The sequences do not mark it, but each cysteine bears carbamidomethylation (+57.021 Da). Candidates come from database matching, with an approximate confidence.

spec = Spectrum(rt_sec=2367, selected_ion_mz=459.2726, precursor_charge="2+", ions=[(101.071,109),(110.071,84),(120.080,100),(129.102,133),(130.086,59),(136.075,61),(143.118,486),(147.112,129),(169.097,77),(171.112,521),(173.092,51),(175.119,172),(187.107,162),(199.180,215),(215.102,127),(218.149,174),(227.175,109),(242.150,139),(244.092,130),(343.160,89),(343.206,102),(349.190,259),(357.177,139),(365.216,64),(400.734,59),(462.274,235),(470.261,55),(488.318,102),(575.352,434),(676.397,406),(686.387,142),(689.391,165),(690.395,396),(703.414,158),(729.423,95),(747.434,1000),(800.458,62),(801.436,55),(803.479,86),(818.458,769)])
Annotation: 175.119 is y1 +R, 488.318 is y4 +SLL, 575.352 is y5 +S, 676.397 is y6 +T, 747.434 is y7 +A, 171.112 is b2 +VA, 242.150 is b3 +A, 729.423 is y7-H2O, 365.216 is y7-H2O(2+), 800.458 is y8-H2O, 400.734 is y8-H2O(2+), 143.118 is a2, 173.092 is internal AT, 199.180 is internal LL-CO, 227.175 is internal LL
What it could be: {"VAATSSLLR": "99%"}
Mods: none | Elemental formula: C39H72N12O13 | Calculated monoisotopic mass: 916.5342 Da | Precursor error: -3.8 ppm | Intensity explained: 49% | Cleavages seen: 5 of 8 | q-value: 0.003 | From protein: RPE-retinal G protein-coupled receptor (RGR, P47804) | Protein positions: 71-79 | Neutral mass: 916.531 Da | Peptide ends: one end was not made by the enzyme

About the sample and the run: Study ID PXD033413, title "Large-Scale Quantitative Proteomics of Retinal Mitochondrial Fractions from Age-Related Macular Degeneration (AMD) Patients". Species: Homo sapiens. Sample conditions: material: retinal pigment epithelium, organelle-enriched fraction; clinical group: early AMD (Minnesota Grading System stage 2). Cleavage enzyme: trypsin. Measurements were performed with Orbitrap Fusion Lumos as the instrument.